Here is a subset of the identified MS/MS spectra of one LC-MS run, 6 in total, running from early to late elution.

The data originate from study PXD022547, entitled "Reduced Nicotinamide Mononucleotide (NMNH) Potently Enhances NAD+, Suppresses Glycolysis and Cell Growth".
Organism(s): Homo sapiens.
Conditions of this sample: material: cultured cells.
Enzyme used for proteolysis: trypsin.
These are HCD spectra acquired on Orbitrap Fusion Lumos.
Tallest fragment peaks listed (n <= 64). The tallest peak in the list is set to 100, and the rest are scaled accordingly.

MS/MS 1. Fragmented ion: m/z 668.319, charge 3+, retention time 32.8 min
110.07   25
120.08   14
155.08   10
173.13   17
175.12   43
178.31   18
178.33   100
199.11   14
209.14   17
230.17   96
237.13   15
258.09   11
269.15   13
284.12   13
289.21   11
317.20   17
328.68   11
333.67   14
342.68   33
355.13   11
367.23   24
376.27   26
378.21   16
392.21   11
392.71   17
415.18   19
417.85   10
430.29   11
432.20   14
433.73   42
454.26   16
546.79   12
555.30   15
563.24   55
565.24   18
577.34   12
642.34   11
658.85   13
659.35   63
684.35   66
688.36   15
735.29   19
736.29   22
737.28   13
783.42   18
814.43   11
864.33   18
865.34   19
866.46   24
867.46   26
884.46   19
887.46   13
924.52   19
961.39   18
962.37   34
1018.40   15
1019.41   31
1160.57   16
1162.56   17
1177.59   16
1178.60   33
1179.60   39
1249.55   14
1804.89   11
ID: [+229.1629]-HSTEVTVGPEGDMPC[+57.0215]R selected as M+2
Est. probability: 99%
Other possibilities: none found
Modifications: a TMT 6/10/11-plex tag on the N-terminus and carbamidomethylation on C15 | Calculated mass: 1999.9295 Da | Protein: Protein arginine N-methyltransferase 7 (PRMT7, Q9NVM4) | Location: 122-137
Peak identities: 175.12 is y1 +R | 432.20 is y3 +PC[+57.0215] | 563.24 is y4 +M | 735.29 is y6 +GD | 864.33 is y7 +E | 961.39 is y8 +P | 1018.40 is y9 +G | 367.23 is b1 +[+229.1629]-H | 454.26 is b2 +S | 555.30 is b3 +T | 684.35 is b4 +E | 342.68 is b4^2+ | 783.42 is b5 +V | 392.21 is b5^2+ | 884.46 is b6 +T | 415.18 is y3-NH3 | 269.15 is b3-H2O^2+ | 333.67 is b4-H2O^2+ | 866.46 is b6-H2O | 433.73 is b6-H2O^2+ | 284.12 is int. GPE | 110.07 is immonium H | 230.17 is cleaved tag | 392.71 is b5^2+ M+1 | 736.29 is y6 M+1 | 865.34 is y7 M+1 | 867.46 is b6-H2O M+1 | 1019.41 is y9 M+1

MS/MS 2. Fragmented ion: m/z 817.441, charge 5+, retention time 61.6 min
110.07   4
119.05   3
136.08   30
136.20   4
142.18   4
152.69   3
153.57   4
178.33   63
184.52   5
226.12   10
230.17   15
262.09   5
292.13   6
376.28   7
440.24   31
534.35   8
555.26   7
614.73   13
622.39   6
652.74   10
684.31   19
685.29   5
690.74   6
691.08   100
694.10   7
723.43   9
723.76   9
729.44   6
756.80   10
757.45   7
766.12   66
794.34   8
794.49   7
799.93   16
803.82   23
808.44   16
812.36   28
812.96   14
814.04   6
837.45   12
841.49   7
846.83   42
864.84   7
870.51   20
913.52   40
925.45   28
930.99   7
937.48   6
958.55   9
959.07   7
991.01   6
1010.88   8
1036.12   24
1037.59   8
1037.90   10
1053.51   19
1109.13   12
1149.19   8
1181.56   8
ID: [+229.1629]-VTEK[+229.1629]EVVK[+229.1629]LQNDPQLEAEYQQLQEDHQR selected as M+1
Est. probability: 99%
Other possibilities: none found
Modifications: a TMT 6/10/11-plex tag on the N-terminus, a TMT 6/10/11-plex tag on K4 and a TMT 6/10/11-plex tag on K8 | Calculated mass: 4081.1689 Da | Protein: Periplakin (PPL, O60437) | Location: 1052-1079
Peak identities: 440.24 is y3 +HQR | 555.26 is y4 +D | 684.31 is y5 +E | 812.36 is y6 +Q | 925.45 is y7 +L | 1053.51 is y8 +Q | 1181.56 is y9 +Q | 622.39 is b7^2+ | 534.35 is b8^3+ +K[+229.1629] | 614.73 is b10^3+ +LQ | 652.74 is b11^3+ +N | 1036.12 is b12^2+ +D | 691.08 is b12^3+ | 723.43 is b13^3+ +P | 766.12 is b14^3+ +Q | 803.82 is b15^3+ +L | 846.83 is b16^3+ +E | 870.51 is b17^3+ +A | 913.52 is b18^3+ +E | 226.12 is int. PQ | 292.13 is int. YQ | 110.07 is immonium H | 136.08 is immonium Y | 230.17 is cleaved tag

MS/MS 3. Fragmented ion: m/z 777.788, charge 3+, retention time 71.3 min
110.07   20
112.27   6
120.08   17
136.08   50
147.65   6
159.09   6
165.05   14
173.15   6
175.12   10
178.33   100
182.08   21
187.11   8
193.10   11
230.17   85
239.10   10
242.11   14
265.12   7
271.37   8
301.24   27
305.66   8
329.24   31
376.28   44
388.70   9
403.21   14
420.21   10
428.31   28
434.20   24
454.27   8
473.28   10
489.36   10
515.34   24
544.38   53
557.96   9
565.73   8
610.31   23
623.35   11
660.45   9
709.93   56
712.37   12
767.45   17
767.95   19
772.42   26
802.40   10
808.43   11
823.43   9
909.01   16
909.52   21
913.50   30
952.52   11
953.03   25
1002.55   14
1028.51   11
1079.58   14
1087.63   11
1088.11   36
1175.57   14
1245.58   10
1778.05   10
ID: [+229.1629]-VVSPWN[+0.9840]SEDAK[+229.1629]GLIK[+229.1629]
Est. probability: 99%
Other possibilities: none found
Modifications: a TMT 6/10/11-plex tag on the N-terminus, deamidation on N6, a TMT 6/10/11-plex tag on K11 and a TMT 6/10/11-plex tag on K15 | Calculated mass: 2330.3454 Da | Protein: Pyruvate dehydrogenase E1 component subunit beta, mitochondrial (PDHB, P11177) | Location: 174-188
Peak identities: 376.28 is y1 +K[+229.1629] | 489.36 is y2 +I | 544.38 is y6^2+ | 709.93 is y9^2+ +SED | 767.45 is y10^2+ +N[+0.9840] | 909.01 is y12^2+ +PW | 952.52 is y13^2+ +S | 329.24 is b1 +[+229.1629]-V | 428.31 is b2 +V | 515.34 is b3 +S | 913.50 is b6 +PWN[+0.9840] | 301.24 is a1 | 159.09 is immonium W | 230.17 is cleaved tag | 767.95 is y10^2+ M+1 | 909.52 is y12^2+ M+1 | 953.03 is y13^2+ M+1

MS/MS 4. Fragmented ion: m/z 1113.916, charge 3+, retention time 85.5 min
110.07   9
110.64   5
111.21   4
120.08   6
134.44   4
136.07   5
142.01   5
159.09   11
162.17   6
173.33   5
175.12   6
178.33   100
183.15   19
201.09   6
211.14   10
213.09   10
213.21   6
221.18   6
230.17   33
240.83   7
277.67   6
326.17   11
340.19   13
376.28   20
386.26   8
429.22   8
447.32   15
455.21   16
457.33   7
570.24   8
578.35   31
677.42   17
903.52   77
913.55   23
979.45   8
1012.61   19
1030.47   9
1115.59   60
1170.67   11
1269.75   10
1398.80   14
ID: VK[+229.1629]VWGNVGTVEWADPIEDPDPEVMAK[+229.1629]
Est. probability: 90%
Other possibilities: none found
Modifications: a TMT 6/10/11-plex tag on K2 and a TMT 6/10/11-plex tag on K26 | Calculated mass: 3338.7263 Da | Protein: Heterogeneous nuclear ribonucleoprotein Q (SYNCRIP, O60506) | Location: 311-336
Peak identities: 376.28 is y1 +K[+229.1629] | 447.32 is y2 +A | 578.35 is y3 +M | 677.42 is y4 +V | 903.52 is y6 +PE | 1115.59 is y8 +PD | 457.33 is b2 +VK[+229.1629] | 913.55 is b6 | 1012.61 is b7 +V | 1269.75 is b10 +GTV | 1398.80 is b11 +E | 183.15 is int. PI-CO | 211.14 is int. PI | 213.09 is int. DP | 326.17 is int. DPI | 340.19 is int. PIE | 455.21 is int. DPIE | 159.09 is immonium W | 230.17 is cleaved tag

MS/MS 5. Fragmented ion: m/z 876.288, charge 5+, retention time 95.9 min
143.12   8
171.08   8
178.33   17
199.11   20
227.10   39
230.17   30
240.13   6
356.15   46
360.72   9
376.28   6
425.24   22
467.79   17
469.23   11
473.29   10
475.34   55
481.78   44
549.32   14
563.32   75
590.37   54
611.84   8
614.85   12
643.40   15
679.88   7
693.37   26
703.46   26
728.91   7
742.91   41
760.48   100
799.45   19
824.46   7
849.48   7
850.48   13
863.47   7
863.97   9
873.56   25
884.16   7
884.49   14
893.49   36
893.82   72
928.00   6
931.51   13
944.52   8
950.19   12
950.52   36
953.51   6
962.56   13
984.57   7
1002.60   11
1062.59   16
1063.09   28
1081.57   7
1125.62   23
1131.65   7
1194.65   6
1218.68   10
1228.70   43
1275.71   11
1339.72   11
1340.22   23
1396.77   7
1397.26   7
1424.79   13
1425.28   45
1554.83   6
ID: AGPHK[+229.1629]EIYPYVIQELRPTLNELGISTPEELGLDK[+229.1629]V
Est. probability: 99%
Other possibilities: none found
Modifications: a TMT 6/10/11-plex tag on K5 and a TMT 6/10/11-plex tag on K34 | Calculated mass: 4376.4037 Da | Protein: Cytochrome c oxidase subunit 5A, mitochondrial (COX5A, P20674) | Location: 116-150
Peak identities: 475.34 is y2 +K[+229.1629]V | 590.37 is y3 +D | 703.46 is y4 +L | 760.48 is y5 +G | 873.56 is y6 +L | 1002.60 is y7 +E | 1131.65 is y8 +E | 1228.70 is y9 +P | 614.85 is y9^2+ | 360.72 is b5^2+ | 849.48 is b6 +E | 425.24 is b6^2+ | 962.56 is b7 +I | 481.78 is b7^2+ | 1125.62 is b8 +Y | 563.32 is b8^2+ | 611.84 is b9^2+ +P | 693.37 is b10^2+ +Y | 742.91 is b11^2+ +V | 799.45 is b12^2+ +I | 863.47 is b13^2+ +Q | 928.00 is b14^2+ +E | 1062.59 is b16^2+ +LR | 1339.72 is b21^2+ | 893.49 is b21^3+ | 1424.79 is b23^2+ +LG | 950.19 is b23^3+ | 199.11 is int. PT | 227.10 is int. PE | 356.15 is int. PEE | 469.23 is int. PEEL | 473.29 is int. DK[+229.1629] | 643.40 is int. GLDK[+229.1629] | 230.17 is cleaved tag | 863.97 is b13^2+ M+1 | 893.82 is b21^3+ M+1 | 950.52 is b23^3+ M+1 | 1063.09 is b16^2+ M+1 | 1340.22 is b21^2+ M+1

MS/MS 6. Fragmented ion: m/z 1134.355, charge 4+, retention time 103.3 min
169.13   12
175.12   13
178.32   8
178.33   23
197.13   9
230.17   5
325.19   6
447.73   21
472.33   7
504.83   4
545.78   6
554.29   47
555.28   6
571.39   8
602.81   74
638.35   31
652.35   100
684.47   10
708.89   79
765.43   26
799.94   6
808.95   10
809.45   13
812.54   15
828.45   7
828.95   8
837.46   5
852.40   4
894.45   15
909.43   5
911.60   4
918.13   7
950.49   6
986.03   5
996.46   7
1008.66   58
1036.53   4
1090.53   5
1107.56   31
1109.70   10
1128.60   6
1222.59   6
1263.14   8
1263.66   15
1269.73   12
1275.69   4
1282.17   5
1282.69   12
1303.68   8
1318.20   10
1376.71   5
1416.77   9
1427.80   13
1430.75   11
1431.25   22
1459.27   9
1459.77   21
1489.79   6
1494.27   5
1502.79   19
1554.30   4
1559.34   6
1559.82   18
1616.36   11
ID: [+229.1629]-TRYEDVNPVLLSGPEAPWRDPELLEGTC[+57.0215]TPVQLVALIR selected as M+1
Est. probability: 99%
Other possibilities: none found
Modifications: a TMT 6/10/11-plex tag on the N-terminus and carbamidomethylation on C28 | Calculated mass: 4532.3940 Da | Protein: Multiple inositol polyphosphate phosphatase 1 (MINPP1, Q9UNW1) | Location: 51-88
Peak identities: 175.12 is y1 +R | 472.33 is y4 +ALI | 571.39 is y5 +V | 684.47 is y6 +L | 812.54 is y7 +Q | 911.60 is y8 +V | 1008.66 is y9 +P | 504.83 is y9^2+ | 1109.70 is y10 +T | 1269.73 is y11 +C[+57.0215] | 1427.80 is y13 +GT | 1430.75 is y25^2+ | 1459.27 is y26^2+ +G | 1502.79 is y27^2+ +S | 1559.34 is y28^2+ +L | 894.45 is b5 | 447.73 is b5^2+ | 1107.56 is b7 +VN | 554.29 is b7^2+ | 602.81 is b8^2+ +P | 1303.68 is b9 +V | 652.35 is b9^2+ | 1416.77 is b10 +L | 708.89 is b10^2+ | 765.43 is b11^2+ +L | 808.95 is b12^2+ +S | 837.46 is b13^2+ +G | 950.49 is b15^2+ +PE | 986.03 is b16^2+ +A | 1263.14 is b20^2+ | 1494.27 is y27-NH3^2+ | 1090.53 is b7-NH3 | 545.78 is b7-NH3^2+ | 799.94 is b12-H2O^2+ | 828.45 is b13-H2O^2+ | 828.95 is b13-NH3^2+ | 1275.69 is a9 | 169.13 is int. PV-CO | 197.13 is int. PV | 325.19 is int. PVQ | 230.17 is cleaved tag | 809.45 is b12^2+ M+1 | 1263.66 is b20^2+ M+1 | 1431.25 is y25^2+ M+1 | 1459.77 is y26^2+ M+1